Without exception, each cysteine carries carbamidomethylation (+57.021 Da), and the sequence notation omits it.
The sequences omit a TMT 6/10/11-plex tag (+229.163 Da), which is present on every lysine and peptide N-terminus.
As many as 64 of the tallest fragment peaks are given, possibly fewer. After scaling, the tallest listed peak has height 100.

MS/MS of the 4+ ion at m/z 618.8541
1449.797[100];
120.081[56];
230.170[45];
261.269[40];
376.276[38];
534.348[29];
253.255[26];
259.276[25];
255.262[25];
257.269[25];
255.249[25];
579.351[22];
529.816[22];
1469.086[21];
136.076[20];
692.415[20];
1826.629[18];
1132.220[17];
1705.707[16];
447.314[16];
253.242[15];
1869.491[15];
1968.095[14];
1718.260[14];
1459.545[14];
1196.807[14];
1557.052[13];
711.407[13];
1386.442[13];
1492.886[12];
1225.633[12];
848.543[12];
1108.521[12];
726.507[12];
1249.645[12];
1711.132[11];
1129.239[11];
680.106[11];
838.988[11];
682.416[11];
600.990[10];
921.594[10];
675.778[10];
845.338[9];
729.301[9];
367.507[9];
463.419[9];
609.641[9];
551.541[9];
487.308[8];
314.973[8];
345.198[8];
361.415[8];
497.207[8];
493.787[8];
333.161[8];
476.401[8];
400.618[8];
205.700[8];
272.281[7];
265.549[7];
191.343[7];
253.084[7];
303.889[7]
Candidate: DINKEVYEFLASASAK
Confidence in the match: firm
Mods: only the fixed ones
Chemical formula: C104[13C]12H185N22[15N]3O33
Precursor mass error: -0.3 ppm
Source protein: Aconitate hydratase, mitochondrial (MGAL_10B008954, A0A8B6CGZ3)
Protein positions: 147-162
Species: Mytilus galloprovincialis
Precursor neutral mass: 2471.387 Da
Order not fixed by the main ion series: I2-E5, Y7-E8, F9-A11, S12-A13
Ion assignments:
1449.797[100] b8;
120.081[56] immonium F;
230.170[45] cleaved tag;
261.269[40] none;
376.276[38] y1;
534.348[29] y3;
253.255[26] none;
259.276[25] none;
255.262[25] none;
257.269[25] none;
255.249[25] none;
579.351[22] b6 2+;
529.816[22] b5 2+;
1469.086[21] none;
136.076[20] immonium Y;
692.415[20] y5;
1826.629[18] none;
1132.220[17] none;
1705.707[16] none;
447.314[16] y2;
253.242[15] none;
1869.491[15] none;
1968.095[14] none;
1718.260[14] none;
1459.545[14] none;
1196.807[14] none;
1557.052[13] none;
711.407[13] none;
1386.442[13] none;
1492.886[12] none;
1225.633[12] none;
848.543[12] none;
1108.521[12] none;
726.507[12] none;
1249.645[12] none;
1711.132[11] none;
1129.239[11] none;
680.106[11] none;
838.988[11] none;
682.416[11] none;
600.990[10] none;
921.594[10] none;
675.778[10] none;
845.338[9] none;
729.301[9] none;
367.507[9] none;
463.419[9] none;
609.641[9] none;
551.541[9] none;
487.308[8] none;
314.973[8] none;
345.198[8] b1;
361.415[8] none;
497.207[8] none;
493.787[8] none;
333.161[8] none;
476.401[8] none;
400.618[8] none;
205.700[8] none;
272.281[7] none;
265.549[7] none;
191.343[7] none;
253.084[7] none;
303.889[7] none

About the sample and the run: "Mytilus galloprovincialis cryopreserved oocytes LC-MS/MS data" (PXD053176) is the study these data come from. Origin (species): Mytilus galloprovincialis. Conditions of this sample: material: oocytes; multiplexed conditions: seawater control, DMSO 1.5 M, ethylene glycol 1.5 M, each cryoprotectant with flash freezing or monitored slow freezing; fraction: 6. Protease: trypsin. Data were collected on LTQ Orbitrap Elite.